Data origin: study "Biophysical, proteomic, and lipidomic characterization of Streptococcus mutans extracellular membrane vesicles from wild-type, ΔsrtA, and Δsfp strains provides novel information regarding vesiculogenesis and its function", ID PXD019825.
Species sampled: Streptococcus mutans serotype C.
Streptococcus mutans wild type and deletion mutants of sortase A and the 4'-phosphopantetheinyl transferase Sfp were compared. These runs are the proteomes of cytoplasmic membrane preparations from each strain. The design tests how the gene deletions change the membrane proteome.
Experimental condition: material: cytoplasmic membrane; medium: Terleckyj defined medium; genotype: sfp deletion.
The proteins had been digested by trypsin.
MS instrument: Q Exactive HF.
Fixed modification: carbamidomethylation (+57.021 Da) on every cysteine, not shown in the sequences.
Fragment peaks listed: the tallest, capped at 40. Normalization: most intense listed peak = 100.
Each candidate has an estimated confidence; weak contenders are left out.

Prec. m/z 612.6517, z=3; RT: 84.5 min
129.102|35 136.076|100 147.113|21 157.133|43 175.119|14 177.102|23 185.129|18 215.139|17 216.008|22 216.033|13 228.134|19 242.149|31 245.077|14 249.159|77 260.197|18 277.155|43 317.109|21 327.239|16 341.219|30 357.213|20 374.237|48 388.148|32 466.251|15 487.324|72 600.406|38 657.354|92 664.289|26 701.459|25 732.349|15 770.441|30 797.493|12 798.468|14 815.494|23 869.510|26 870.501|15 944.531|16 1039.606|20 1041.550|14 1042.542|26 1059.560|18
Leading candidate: IYASNDLDENTILNLK [very high]
Modifications: none
Molecular formula: C80H130N20O29
Monoisotopic mass: 1834.9313 Da
Mass error: +1.1 ppm
Protein: Nicotinate phosphoribosyltransferase (IGS65_005590, A0AAX1K0Z5)
Position in protein: 285-300
Species: Streptococcus mutans
Stretches of unproven order: I1-Y2, A3-D6
Identified fragments: 129.102 = y1-H2O | 136.076 = Imm-Y | 147.113 = y1 | 215.139 = int TI | 228.134 = int LN | 245.077 = int DE | 249.159 = a2 | 260.197 = y2 | 277.155 = b2 | 317.109 = int SND | 341.219 = int ILN | 357.213 = y3-NH3 | 374.237 = y3 | 388.148 = int ASND | 487.324 = y4 | 600.406 = y5 | 664.289 = b6 | 701.459 = y6 | 797.493 = y7-H2O | 798.468 = y7-NH3 | 815.494 = y7 | 944.531 = y8 | 1041.550 = y9-H2O | 1042.542 = y9-NH3 | 1059.560 = y9